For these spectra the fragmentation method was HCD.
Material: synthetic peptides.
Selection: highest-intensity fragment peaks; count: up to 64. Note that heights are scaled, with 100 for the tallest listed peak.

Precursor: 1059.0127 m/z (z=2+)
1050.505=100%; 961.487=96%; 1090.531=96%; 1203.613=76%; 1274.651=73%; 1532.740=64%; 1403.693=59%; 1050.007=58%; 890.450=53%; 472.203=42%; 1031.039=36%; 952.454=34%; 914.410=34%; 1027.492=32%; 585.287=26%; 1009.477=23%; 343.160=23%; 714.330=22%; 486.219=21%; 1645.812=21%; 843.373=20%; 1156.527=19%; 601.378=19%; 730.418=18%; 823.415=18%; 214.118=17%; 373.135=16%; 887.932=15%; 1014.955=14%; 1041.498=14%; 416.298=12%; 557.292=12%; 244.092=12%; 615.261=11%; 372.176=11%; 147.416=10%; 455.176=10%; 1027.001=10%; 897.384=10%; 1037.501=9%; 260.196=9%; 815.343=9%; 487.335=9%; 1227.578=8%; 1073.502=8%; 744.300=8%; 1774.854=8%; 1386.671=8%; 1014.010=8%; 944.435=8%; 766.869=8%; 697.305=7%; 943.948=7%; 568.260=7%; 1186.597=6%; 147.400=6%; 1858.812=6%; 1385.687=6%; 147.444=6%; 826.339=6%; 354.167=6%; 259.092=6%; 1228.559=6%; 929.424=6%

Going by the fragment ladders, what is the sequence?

The precursor, m/z 1059.0127 with charge state 2+, has neutral mass 2116.011 Da.

Starting from water plus a proton (19.018), the y series reads from the C-terminus:
y2 260.196: +241.178 = perhaps K + L/I (order unknown)
y3 416.298: +156.102 = R
y4 487.335: +71.037 = A
y5 601.378: +114.043 = N
y6 730.418: +129.040 = E
y7 890.450: +160.032 = C(+57.02)
y8 961.487: +71.037 = A
y9 1090.531: +129.044 = E
y10 1203.613: +113.082 = L/I
y11 1274.651: +71.038 = A
y12 1403.693: +129.042 = E
y13 1532.740: +129.047 = E
y14 1645.812: +113.072 = L/I
y15 1774.854: +129.042 = E
Last y ion to whole peptide (MH+): 342.16 = perhaps R + W (order unknown)

The b series is read from the N-terminus and starts from a proton (1.007):
b2 214.118: +213.111 = perhaps G + R, or N + V (order unknown)
b3 343.160: +129.042 = E
b4 472.203: +129.043 = E
b5 585.287: +113.084 = L/I
b6 714.330: +129.043 = E
b7 843.373: +129.043 = E
b8 914.410: +71.037 = A
b9 1027.492: +113.082 = L/I
b10 1156.527: +129.035 = E
b11 1227.578: +71.051 = A

These singly charged ions give only part of the sequence: <gap 213.111>EELEEALEAC(cam)ENAR<gap 241.178>. Leu and Ile weigh the same, so both are written L.

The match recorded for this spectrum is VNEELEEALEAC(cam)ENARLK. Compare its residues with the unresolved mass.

213.111 Da is VN, whose residues add up to 213.111.
241.178 Da is LK, whose residues add up to 241.179.
Whole peptide: calculated 2116.011 Da, measured 2116.011.

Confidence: 99%
Fragment assignments: 214.118 (b2), 244.092 (int. NE), 259.092 (int. EE), 260.196 (y2), 343.160 (b3), 354.167 (int. EEL-18), 372.176 (int. EEL), 373.135 (int. NEE), 416.298 (y3), 455.176 (b4-17), 472.203 (b4), 486.219 (int. NEEL), 487.335 (y4), 557.292 (a5), 568.260 (b5-17), 585.287 (b5), 601.378 (y5), 697.305 (b6-17), 714.330 (b6), 730.418 (y6), 766.869 (y13^2), 823.415 (y14^2), 826.339 (b7-17), 843.373 (b7), 887.932 (y15^2), 890.450 (y7), 897.384 (b8-17), 914.410 (b8), 929.424 (b16^2), 943.948 (y16-17^2), 952.454 (y16^2), 961.487 (y8), 1009.477 (y17^2), 1027.492 (b9), 1050.007 (parent-18^2), 1050.505 (parent-17^2), 1073.502 (y9-17), 1090.531 (y9), 1156.527 (b10), 1186.597 (y10-17), 1203.613 (y10), 1227.578 (b11), 1274.651 (y11), 1385.687 (y12-18), 1386.671 (y12-17), 1403.693 (y12), 1532.740 (y13), 1645.812 (y14), 1774.854 (y15)